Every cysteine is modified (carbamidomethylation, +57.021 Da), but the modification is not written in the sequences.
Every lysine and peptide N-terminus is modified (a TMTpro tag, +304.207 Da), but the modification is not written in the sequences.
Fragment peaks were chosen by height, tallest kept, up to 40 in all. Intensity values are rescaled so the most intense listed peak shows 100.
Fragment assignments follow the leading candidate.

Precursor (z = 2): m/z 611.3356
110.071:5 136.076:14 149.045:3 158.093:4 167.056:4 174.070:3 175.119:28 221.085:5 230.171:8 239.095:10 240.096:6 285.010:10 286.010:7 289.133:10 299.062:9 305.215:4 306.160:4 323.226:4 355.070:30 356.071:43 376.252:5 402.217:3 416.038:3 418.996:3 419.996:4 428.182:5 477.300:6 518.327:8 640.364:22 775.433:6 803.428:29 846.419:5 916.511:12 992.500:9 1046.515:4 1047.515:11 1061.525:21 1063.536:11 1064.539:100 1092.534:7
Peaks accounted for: y1 +R = 175.119, y2 +M = 306.160, y6 = 846.419, b1 +A = 376.252, b2 +T = 477.300, b3 +Y = 640.364, b4 +Y = 803.428, b5 +I = 916.511, y1-NH3 = 158.093, y2-NH3 = 289.133, y3-NH3 = 402.217, a4 = 775.433, internal TYY = 428.182, imm. Y = 136.076, tag ion = 305.215
Peptide call: ATYYIMR
Confidence in the match: almost certain, 99%
Formula: C50[13C]7H89N11[15N]2O14S
Theoretical neutral mass: 1220.6548 Da
Cleavages seen: 6 of 6
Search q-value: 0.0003
Organism: Mus musculus
Observed mass: 1220.657 Da

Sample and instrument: Species: Mus musculus. Protease for the digest: trypsin. Instrument: Orbitrap Fusion Lumos, HCD.